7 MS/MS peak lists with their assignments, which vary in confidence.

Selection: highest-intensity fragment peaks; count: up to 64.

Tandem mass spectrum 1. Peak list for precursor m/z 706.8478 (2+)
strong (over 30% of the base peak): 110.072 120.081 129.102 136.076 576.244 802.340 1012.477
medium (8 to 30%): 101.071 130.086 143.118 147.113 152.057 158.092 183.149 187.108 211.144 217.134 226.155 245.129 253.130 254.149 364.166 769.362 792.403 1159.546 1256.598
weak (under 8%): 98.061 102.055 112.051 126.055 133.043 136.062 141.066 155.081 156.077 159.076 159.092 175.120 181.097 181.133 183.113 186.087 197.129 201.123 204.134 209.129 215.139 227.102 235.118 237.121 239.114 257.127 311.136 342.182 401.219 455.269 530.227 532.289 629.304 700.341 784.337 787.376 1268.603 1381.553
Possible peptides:
- [+57.0215]-VPFPIPEPDGC[+57.0215]K (fairly high, 85%)
- anything else (very low, 15%)
Molecular formula: C64H97N15O19S
Precursor mass error: +0.3 ppm
Explained intensity: 63%
Taxon: Mus musculus
What each peak is: imm(E) at 102.055, imm(F) at 120.081, a1 at 129.102, y1-NH3 at 130.086, imm(C(cam)) at 133.043, y1 at 147.113, int. PI-CO at 183.149, int. PI at 211.144, int. PF-CO at 217.134, a2 at 226.155, int. PE at 227.102, int. PF at 245.129, b2 at 254.149, int. PFP at 342.182, y3 at 364.166, b3 at 401.219, int. PFPI at 455.269, y5 at 576.244, y7-H2O at 784.337, y7 at 802.340, y9 at 1012.477, y10 at 1159.546, y11 at 1256.598

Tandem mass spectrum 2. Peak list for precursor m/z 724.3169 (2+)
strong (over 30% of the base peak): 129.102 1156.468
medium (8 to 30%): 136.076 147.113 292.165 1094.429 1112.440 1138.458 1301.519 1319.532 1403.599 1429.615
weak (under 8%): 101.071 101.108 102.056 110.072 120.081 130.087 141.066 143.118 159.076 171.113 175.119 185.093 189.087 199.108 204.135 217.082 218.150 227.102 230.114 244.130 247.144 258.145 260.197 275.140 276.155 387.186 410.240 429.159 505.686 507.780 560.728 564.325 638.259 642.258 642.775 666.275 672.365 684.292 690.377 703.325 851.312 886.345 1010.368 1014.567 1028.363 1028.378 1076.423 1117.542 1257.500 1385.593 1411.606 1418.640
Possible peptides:
- YKPESDELTAEK plus a calcium ion in place of two protons (+37.947 Da), site not determined (low, 40%)
- anything else (low, 60%)
What each peak is: imm(K) at 101.108, imm(E) at 102.056, y1-H2O at 129.102, y1-NH3 at 130.087, imm(Y) at 136.076, y1 at 147.113, y2-H2O at 258.145, b2-NH3 at 275.140, y2 at 276.155, b2 at 292.165, b11-H2O(2+) at 642.258, y10-H2O at 1138.458, y10 at 1156.468, b11 at 1301.519

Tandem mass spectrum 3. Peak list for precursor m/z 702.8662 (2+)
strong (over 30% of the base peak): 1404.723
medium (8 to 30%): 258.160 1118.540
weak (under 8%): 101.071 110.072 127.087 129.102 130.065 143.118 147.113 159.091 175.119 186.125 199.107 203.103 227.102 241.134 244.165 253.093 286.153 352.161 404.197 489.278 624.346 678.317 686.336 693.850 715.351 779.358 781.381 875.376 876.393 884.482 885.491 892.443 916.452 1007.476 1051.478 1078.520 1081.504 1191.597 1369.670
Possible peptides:
- [+57.0215]-RLAPEYEAAATR (low, 40%)
- anything else (low, 60%)
What each peak is: y1 at 175.119, y5 at 489.278, b5 at 624.346, y7 at 781.381, b7 at 916.452, y9 at 1007.476, y10 at 1078.520, y11 at 1191.597, precursor at 1404.723

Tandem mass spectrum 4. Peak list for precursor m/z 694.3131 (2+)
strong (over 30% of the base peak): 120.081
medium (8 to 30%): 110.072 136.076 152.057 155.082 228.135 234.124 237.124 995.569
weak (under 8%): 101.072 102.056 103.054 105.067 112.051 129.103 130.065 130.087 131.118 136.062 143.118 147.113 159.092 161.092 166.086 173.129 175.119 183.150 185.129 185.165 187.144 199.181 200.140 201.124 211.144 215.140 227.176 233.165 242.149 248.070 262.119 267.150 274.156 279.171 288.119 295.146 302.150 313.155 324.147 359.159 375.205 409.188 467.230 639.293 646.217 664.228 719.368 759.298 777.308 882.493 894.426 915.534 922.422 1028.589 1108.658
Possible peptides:
- SC[+57.0215]ETDALINFFA (medium, 65%)
- anything else (very low, 35%)
What each peak is: imm(E) at 102.056, imm(F) at 120.081, y2 at 237.124, b2 at 248.070, int. TDA at 288.119, int. INF at 375.205, int. NFF at 409.188, b6-H2O at 646.217, b6 at 664.228, b7-H2O at 759.298, b7 at 777.308

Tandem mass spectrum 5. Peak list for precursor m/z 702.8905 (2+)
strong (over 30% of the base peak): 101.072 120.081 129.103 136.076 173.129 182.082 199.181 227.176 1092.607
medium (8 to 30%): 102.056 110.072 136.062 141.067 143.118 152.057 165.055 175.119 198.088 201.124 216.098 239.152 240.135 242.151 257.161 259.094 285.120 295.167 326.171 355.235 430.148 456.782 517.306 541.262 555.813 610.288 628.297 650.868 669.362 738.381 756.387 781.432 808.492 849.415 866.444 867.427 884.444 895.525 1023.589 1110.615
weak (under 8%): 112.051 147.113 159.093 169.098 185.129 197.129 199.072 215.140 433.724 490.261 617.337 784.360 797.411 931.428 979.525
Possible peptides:
- LLQKPLDSQSIY (high, 99%)
Molecular formula: C64H105N15O20
Precursor mass error: +0.3 ppm
Explained intensity: 46%
Taxon: Mus musculus
What each peak is: imm(Q) at 101.072, imm(Y) at 136.076, y1 at 182.082, a2 at 199.181, b2 at 227.176, y2 at 295.167, int. PLD at 326.171, b3 at 355.235, int. PLDSQ at 541.262, b10(2+) at 555.813, int. PLDSQS at 628.297, b7 at 808.492, b8 at 895.525, b9 at 1023.589, b10-H2O at 1092.607, b10 at 1110.615

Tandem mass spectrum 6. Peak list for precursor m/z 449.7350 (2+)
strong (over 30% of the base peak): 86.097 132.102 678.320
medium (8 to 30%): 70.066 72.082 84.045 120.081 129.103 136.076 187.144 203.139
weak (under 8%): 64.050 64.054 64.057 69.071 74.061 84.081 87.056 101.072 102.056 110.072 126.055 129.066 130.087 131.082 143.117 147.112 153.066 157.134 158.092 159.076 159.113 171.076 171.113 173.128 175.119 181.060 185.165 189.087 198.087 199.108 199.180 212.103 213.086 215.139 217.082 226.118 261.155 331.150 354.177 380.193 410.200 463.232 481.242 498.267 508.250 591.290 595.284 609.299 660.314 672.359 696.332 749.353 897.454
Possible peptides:
- TPGPGAQSAL (high, 99%)
Molecular formula: C38H63N11O14
Precursor mass error: -0.2 ppm
Explained intensity: 64%
Taxon: Mus musculus
What each peak is: imm(P) at 70.066, a1 at 74.061, imm(Q-NH3) at 84.045, imm(L/I) at 86.097, imm(Q) at 101.072, int. GA at 129.066, int. SA-CO at 131.082, y1 at 132.102, int. SA at 159.076, a2 at 171.113, b2 at 199.108, y2 at 203.139, int. GPG at 212.103, int. PGA at 226.118, int. PGAQ at 354.177, int. PGPGA at 380.193, b5 at 410.200, b6-H2O at 463.232, b6 at 481.242, int. PGPGAQ at 508.250, b7-H2O at 591.290, b7 at 609.299, b8-H2O at 678.320, b8 at 696.332, b9-H2O at 749.353

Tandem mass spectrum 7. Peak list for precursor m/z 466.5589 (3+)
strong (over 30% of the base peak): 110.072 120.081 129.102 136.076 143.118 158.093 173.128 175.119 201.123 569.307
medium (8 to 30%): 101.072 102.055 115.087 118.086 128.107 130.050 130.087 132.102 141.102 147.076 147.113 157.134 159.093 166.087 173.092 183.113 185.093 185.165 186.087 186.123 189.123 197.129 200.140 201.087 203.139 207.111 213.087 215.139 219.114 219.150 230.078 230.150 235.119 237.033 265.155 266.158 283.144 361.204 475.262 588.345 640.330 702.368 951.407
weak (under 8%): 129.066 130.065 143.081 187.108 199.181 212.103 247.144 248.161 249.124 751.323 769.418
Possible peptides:
- VTVFAEGC[+57.0215]HGHLA (very low, 35%)
- anything else (medium, 65%)
What each peak is: imm(E) at 102.055, imm(H) at 110.072, imm(F) at 120.081, a2 at 173.128, b2-H2O at 183.113, b2 at 201.123, y2 at 203.139, y7 at 751.323, y9 at 951.407

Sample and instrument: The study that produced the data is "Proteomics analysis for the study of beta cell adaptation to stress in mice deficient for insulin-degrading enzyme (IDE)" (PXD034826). Material from Mus musculus was analysed. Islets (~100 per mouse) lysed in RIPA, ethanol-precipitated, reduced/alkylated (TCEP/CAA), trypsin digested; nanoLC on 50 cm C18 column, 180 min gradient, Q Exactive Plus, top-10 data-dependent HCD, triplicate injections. Digest: trypsin. Fragment peaks have been charge-reduced to 1+ wherever their charge could be determined.